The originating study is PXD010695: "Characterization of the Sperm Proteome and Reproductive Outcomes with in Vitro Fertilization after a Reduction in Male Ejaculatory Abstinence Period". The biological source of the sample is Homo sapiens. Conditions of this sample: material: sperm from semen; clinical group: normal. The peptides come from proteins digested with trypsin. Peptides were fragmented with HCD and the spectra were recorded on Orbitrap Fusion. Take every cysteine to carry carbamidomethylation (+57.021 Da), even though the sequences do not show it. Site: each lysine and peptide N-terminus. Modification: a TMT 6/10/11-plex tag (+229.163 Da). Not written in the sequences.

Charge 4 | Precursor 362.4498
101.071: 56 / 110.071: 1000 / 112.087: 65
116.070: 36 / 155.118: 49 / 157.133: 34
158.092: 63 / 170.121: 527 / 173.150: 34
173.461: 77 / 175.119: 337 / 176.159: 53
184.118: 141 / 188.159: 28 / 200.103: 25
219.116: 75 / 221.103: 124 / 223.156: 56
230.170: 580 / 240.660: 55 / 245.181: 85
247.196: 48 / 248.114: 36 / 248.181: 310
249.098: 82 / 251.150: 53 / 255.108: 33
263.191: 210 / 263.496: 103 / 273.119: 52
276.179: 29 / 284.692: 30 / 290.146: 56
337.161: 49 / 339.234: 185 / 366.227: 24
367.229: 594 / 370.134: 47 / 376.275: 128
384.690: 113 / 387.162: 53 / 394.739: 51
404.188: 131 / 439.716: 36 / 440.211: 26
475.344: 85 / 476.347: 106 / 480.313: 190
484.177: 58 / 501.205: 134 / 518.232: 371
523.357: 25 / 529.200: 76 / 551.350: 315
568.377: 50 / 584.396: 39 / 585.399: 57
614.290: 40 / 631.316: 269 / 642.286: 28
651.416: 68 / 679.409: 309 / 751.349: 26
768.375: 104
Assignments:
* 175.119 = y1
* 290.146 = y2
* 404.188 = y3
* 518.232 = y4
* 631.316 = y5
* 768.375 = y6
* 384.690 = y6 2+
* 367.229 = b1
* 184.118 = b1 2+
* 480.313 = b2
* 240.660 = b2 2+
* 551.350 = b3
* 276.179 = b3 2+
* 679.409 = b4
* 158.092 = y1-NH3
* 273.119 = y2-NH3
* 387.162 = y3-NH3
* 501.205 = y4-NH3
* 614.290 = y5-NH3
* 751.349 = y6-NH3
* 439.716 = y7-H2O 2+
* 440.211 = y7-NH3 2+
* 339.234 = a1
* 523.357 = a3
* 651.416 = a4
* 200.103 = int(AQ)
* 223.156 = int(HL-CO)
* 251.150 = int(HL)
* 337.161 = int(AQH)
* 101.071 = immonium Q
* 110.071 = immonium H
* 112.087 = immonium R-NH3
* 230.170 = tag ion
Suggested sequence: HLAQHLNNDR
Certainty: very strong
PTMs: only the fixed ones
Elemental formula: C58[13C]4H100N21[15N]O18
Monoisotopic mass: 1445.7690 Da
Precursor mass error: +0.7 ppm
Cleavages seen: 9 of 9
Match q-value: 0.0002
Precursor neutral mass: 1445.770 Da
Stretches of unproven order: none